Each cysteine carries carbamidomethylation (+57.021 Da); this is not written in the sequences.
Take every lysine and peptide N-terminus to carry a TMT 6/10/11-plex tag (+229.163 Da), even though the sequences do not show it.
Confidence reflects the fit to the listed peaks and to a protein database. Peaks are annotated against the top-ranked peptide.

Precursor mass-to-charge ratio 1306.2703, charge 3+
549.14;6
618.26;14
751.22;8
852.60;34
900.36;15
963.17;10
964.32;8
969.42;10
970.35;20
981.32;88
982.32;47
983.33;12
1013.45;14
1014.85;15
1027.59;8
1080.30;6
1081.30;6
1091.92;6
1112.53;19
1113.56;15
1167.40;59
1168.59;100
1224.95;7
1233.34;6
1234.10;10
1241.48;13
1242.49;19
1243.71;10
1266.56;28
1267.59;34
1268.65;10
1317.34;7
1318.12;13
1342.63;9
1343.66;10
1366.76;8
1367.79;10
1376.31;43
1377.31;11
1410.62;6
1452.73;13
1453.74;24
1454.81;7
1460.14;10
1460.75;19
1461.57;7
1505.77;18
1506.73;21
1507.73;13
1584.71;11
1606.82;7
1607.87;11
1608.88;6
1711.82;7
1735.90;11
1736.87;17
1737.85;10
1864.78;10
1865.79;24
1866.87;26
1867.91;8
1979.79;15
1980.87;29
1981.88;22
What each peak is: 549.14: y5 | 751.22: y7 | 981.32: y9 | 1080.30: y10 | 1167.40: y11 | 1266.56: y12 | 1711.82: y17 | 969.42: y19++ | 1091.92: y21++ | 618.26: b3 | 900.36: b6 | 1013.45: b7 | 1112.53: b8 | 1241.48: b9 | 1342.63: b10 | 1505.77: b11 | 1606.82: b12 | 1735.90: b13 | 1864.78: b14 | 1979.79: b15 | 1267.59: b21-H2O++ | 1366.76: b23-H2O++ | 1452.73: y27++ or y14 | 1460.14: b25-H2O++ or b25-NH3++ | 982.32: y9 13C | 1113.56: b8 13C
Sequence: MQEPGQIVETYTEEDPEGAMSVVSVETSDDGTTR (prob. 99%)
Mods: only the fixed ones | Elemental formula: C159[13C]4H259N40[15N]O66S2 | Backbone bonds with an ion: 18 of 33 | Order not shown by the fragments: M1-E3, P4-Q6, P16-E17, G18-V22, E26-T27, S28-D29, D30-R34

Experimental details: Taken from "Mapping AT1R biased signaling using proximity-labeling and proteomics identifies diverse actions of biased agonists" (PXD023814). The analysed material came from Homo sapiens. The sample: material: cells (streptavidin-enriched proximity-labeled proteins); genotype: doxycycline-inducible AT1R-APEX overexpression; extract: biotin-streptavidin enrichment; method: TMT multiplexed labeling, Orbitrap. Digested with trypsin. Fragmented by CID. The fragment scans are low resolution (about ±0.5 m/z).